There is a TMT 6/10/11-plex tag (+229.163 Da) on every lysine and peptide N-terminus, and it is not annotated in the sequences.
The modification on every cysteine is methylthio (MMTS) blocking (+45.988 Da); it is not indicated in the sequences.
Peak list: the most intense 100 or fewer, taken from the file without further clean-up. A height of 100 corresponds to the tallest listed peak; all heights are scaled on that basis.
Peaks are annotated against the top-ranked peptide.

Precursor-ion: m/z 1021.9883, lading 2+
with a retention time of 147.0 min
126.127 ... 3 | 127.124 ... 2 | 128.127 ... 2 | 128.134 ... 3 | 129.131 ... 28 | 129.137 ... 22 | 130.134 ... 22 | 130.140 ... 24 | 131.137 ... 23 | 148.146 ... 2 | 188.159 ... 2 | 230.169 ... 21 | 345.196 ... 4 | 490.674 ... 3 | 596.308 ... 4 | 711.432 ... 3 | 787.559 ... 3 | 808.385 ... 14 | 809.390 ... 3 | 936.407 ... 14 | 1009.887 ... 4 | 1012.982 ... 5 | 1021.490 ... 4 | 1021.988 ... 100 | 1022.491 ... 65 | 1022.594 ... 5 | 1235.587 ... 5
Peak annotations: [(596.31, "y3 +CKA"), (808.39, "y5 +PD"), (345.20, "b1 +D"), (936.41, "b7"), (1235.59, "b10 +VSL"), (1012.98, "precursor-18^2+"), (1021.99, "precursor^2+"), (230.17, "tag ion"), (126.13, "tag reporter"), (127.12, "tag reporter"), (128.13, "tag reporter"), (128.13, "tag reporter"), (129.13, "tag reporter"), (129.14, "tag reporter"), (130.13, "tag reporter"), (130.14, "tag reporter"), (131.14, "tag reporter"), (809.39, "y5 13C"), (1022.49, "precursor^2+ 13C")]
Suggested sequence: DSSQSSDVSLPDCKA
Estimated probability: 90%
PTMs: only the fixed ones; Calculated monoisotopic mass: 2041.9702 Da; Bond coverage: 4 of 14; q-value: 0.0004

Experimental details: The study's record names Mus musculus and Rattus norvegicus. Digestion was done with trypsin. Source instrument: Q Exactive HF.